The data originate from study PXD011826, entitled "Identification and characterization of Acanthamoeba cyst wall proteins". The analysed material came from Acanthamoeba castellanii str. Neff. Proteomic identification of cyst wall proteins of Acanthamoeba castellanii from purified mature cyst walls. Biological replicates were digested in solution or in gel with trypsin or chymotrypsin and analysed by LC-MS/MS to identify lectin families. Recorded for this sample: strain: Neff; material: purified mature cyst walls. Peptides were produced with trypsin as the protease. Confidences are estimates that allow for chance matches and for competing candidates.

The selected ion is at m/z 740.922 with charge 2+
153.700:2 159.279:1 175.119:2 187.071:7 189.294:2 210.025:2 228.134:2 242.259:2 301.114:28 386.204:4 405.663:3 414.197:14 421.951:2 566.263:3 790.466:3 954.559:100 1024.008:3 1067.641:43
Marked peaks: {"175.119": "y1 +R", "954.559": "y8", "1067.641": "y9 +L", "187.071": "b2 +DA", "301.114": "b3 +N", "414.197": "b4 +I", "386.204": "a4", "228.134": "int NI"}
Suggested sequence: DANILPDLLDILR (very likely, 90%)
Elemental formula: C66H113N17O21
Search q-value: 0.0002
Protein: RNA helicase (ACA1_110090, L8HIH0)
Order not fixed by the main ion series: D1-A2, P6-L12